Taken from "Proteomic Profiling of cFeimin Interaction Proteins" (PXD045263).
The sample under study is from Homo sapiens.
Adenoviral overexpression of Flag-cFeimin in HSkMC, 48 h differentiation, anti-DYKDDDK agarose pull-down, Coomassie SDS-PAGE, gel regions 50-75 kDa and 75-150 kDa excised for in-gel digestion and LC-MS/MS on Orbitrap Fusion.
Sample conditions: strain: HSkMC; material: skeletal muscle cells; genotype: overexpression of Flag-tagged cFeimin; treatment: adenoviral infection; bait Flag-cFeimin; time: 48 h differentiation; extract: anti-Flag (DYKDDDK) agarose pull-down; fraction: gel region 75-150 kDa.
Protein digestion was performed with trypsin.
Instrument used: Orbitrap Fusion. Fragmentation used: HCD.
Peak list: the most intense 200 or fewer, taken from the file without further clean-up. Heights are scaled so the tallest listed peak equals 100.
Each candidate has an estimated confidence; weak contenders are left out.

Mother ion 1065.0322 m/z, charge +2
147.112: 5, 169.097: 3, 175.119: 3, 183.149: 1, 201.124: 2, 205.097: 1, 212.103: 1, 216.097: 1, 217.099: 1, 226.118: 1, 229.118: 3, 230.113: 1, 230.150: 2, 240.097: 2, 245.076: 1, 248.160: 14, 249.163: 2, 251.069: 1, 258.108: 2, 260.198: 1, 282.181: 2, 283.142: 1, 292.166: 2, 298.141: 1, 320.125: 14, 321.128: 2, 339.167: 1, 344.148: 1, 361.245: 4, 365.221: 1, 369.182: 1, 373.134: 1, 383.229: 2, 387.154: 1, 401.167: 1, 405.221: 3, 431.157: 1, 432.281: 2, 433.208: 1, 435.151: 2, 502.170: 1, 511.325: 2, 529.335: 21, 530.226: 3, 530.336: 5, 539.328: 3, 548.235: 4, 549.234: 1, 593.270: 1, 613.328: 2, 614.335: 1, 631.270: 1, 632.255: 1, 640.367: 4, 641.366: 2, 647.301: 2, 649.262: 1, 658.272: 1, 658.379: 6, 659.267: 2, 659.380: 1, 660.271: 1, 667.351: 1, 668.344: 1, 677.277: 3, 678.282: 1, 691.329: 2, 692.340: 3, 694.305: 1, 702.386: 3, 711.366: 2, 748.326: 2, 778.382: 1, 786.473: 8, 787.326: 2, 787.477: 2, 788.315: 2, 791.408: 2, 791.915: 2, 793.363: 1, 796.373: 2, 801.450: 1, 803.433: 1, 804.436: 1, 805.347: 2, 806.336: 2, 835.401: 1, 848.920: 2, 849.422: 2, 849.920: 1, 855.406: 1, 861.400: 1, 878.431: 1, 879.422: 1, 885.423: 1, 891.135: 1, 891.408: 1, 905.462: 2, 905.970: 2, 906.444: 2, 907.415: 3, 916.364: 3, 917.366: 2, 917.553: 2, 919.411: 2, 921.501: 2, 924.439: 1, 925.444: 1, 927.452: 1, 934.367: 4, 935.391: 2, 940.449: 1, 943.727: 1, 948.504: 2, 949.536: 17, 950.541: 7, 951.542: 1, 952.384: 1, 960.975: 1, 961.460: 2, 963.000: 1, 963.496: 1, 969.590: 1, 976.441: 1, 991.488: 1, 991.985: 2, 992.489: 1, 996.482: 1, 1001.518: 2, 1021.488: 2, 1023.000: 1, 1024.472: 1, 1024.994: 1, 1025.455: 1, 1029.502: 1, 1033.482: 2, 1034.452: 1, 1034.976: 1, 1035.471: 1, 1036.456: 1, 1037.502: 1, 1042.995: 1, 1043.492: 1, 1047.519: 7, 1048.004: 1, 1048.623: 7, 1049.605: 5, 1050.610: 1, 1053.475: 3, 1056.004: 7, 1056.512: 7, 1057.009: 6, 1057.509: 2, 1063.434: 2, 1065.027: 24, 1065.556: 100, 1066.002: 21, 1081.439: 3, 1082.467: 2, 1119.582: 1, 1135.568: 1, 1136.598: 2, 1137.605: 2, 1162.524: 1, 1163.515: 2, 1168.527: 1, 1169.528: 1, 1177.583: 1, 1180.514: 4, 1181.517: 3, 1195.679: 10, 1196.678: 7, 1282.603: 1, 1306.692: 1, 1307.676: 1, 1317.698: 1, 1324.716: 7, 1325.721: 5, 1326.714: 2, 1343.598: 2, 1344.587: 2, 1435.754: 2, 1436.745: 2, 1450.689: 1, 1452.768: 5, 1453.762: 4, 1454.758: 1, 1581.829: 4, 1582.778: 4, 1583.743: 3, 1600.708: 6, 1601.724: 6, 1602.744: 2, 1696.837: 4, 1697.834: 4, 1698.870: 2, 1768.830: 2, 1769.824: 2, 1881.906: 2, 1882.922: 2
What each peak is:
* 147.112 = y1
* 248.160 = y2
* 361.245 = y3
* 432.281 = y4
* 529.335 = y5
* 658.379 = y6
* 786.473 = y7
* 949.536 = y8
* 1048.623 = y9
* 1195.679 = y10
* 1324.716 = y11
* 1452.768 = y12
* 1581.829 = y13
* 791.408 = y13²⁺
* 1696.837 = y14
* 848.920 = y14²⁺
* 905.462 = y15²⁺
* 963.000 = y16²⁺
* 991.488 = y17²⁺
* 205.097 = b2
* 320.125 = b3
* 433.208 = b4
* 548.235 = b5
* 677.277 = b6
* 805.347 = b7
* 934.367 = b8
* 1081.439 = b9
* 1180.514 = b10
* 1343.598 = b11
* 1600.708 = b13
* 1768.830 = b15
* 1881.906 = b16
* 991.985 = b17²⁺
* 230.150 = y2-H2O
* 511.325 = y5-H2O
* 640.367 = y6-H2O
* 1306.692 = y11-H2O
* 1307.676 = y11-NH3
* 1435.754 = y12-NH3
* 530.226 = b5-H2O
* 659.267 = b6-H2O
* 787.326 = b7-H2O
* 788.315 = b7-NH3
* 916.364 = b8-H2O
* 1162.524 = b10-H2O
* 1056.004 = prec-H2O²⁺
* 1065.027 = prec²⁺
* 169.097 = int PA
* 201.124 = int DL-CO
* 229.118 = int DL
* 230.113 = int EQ-CO
* 240.097 = int EQ-H2O
* 245.076 = int DE
* 258.108 = int EQ
* 282.181 = int PAI
* 292.166 = int YK
* 298.141 = int EPA
* 344.148 = int DLD
* 373.134 = int DEQ
* 383.229 = int PAIT
* 387.154 = int EQE
* 401.167 = int GDLD
* 249.163 = y2+i
* 321.128 = b3+i
* 530.336 = y5+i
* 549.234 = b5+i
* 641.366 = y6-H2O+i
* 659.380 = y6+i
* 660.271 = b6-H2O+i
* 678.282 = b6+i
* 787.477 = y7+i
* 791.915 = y13²⁺+i
* 849.422 = y14²⁺+i
* 849.920 = y14²⁺+2i
* 905.970 = y15²⁺+i
* 917.366 = b8-H2O+i
* 950.541 = y8+i
* 951.542 = y8+2i
* 963.496 = y16²⁺+i
* 992.489 = b17²⁺+i
* 1056.512 = prec-H2O²⁺+i
* 1057.009 = prec-H2O²⁺+2i
* 1057.509 = prec-H2O²⁺+3i
* 1181.517 = b10+i
* 1196.678 = y10+i
* 1325.721 = y11+i
* 1326.714 = y11+2i
* 1436.745 = y12-NH3+i
* 1453.762 = y12+i
* 1454.758 = y12+2i
* 1601.724 = b13+i
* 1697.834 = y14+i
* 1769.824 = b15+i
* 1882.922 = b16+i
Interpretation: FGDLDEQEFVYKEPAITK, near certain, 99%
Molecular formula: C98H145N21O32; Precursor mass error: +6.3 ppm; Explained intensity: 55%; Bond coverage: 17 of 17; Residues whose order the peaks leave open: none